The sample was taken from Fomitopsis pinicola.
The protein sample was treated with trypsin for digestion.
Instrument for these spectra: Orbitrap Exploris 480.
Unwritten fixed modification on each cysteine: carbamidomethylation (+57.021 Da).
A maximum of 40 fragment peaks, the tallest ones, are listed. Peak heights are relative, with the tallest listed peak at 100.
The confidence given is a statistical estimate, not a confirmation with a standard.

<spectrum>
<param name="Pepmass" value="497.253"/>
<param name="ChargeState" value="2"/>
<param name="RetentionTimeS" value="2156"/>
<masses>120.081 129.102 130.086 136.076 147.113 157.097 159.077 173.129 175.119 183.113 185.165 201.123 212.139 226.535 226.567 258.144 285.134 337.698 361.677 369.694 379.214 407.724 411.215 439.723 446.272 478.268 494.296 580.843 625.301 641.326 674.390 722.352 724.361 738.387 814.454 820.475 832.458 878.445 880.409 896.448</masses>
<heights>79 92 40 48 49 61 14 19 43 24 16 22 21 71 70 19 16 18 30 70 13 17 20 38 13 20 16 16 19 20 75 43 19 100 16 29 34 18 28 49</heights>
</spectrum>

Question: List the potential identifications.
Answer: ISAPSFSER
Reliability: 99%

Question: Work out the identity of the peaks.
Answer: 120.081 immonium F, 175.119 y(1), 722.352 y(6), 361.677 y(6)²⁺, 880.409 y(8), 183.113 b(2)-H2O, 201.123 b(2), 173.129 a(2), 625.301 y(5)

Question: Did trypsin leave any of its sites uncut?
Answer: Missed sites: 0.

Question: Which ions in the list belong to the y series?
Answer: y1, y5, y6 and y8.

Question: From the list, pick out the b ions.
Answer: b2.

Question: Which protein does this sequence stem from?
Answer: Cytochrome P450 (DAEQUDRAFT_763747, A0A165S4I9, Daedalea quercina), residues 156 to 164 (other genes whose proteins hold it: 3).